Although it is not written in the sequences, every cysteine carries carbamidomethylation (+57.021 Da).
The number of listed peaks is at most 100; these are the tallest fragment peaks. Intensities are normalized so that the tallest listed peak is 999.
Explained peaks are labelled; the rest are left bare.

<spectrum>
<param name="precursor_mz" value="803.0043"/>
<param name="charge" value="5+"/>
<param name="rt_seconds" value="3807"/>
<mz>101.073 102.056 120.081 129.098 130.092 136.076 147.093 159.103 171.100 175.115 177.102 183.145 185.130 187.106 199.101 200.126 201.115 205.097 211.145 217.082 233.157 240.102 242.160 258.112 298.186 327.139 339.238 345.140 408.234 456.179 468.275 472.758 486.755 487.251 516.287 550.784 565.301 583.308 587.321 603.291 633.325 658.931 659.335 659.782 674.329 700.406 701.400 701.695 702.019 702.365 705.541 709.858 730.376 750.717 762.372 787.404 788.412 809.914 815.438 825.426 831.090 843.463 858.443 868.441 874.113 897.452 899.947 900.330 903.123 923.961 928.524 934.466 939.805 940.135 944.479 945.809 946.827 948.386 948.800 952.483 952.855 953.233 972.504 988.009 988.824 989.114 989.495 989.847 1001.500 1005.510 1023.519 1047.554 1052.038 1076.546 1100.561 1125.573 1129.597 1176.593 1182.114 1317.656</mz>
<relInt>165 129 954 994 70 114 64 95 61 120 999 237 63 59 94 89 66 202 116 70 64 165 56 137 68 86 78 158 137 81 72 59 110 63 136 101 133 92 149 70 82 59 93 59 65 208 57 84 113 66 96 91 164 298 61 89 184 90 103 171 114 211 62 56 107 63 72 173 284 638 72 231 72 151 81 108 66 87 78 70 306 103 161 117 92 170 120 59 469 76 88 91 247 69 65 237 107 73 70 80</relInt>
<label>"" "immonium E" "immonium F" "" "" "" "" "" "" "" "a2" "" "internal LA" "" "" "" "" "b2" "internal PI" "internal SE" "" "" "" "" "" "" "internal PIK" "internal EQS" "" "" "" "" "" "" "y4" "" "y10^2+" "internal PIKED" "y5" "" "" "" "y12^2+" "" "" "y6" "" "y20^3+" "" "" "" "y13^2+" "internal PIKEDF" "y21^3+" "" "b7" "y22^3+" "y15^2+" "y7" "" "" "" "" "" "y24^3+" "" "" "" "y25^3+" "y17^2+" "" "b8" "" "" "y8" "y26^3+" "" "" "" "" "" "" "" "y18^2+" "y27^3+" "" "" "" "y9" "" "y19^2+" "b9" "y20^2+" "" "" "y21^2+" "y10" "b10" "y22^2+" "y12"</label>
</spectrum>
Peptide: GFPIKEDFLEQSEQLFGAKPMSLTGMKGEDLANINR [very strong]
PTMs: none | Mass error: -1.7 ppm | Intensity explained: 53% | Bond coverage: 23 of 35 | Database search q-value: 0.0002 | Measured neutral mass: 4009.985 Da | Order not shown by the fragments: G1-F2, P3-D7, E13-Q14, P20-M21, S22-L23, G25-M26, N33-R36

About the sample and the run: Proteins were cut into peptides with trypsin. Instrument = Q Exactive HF-X.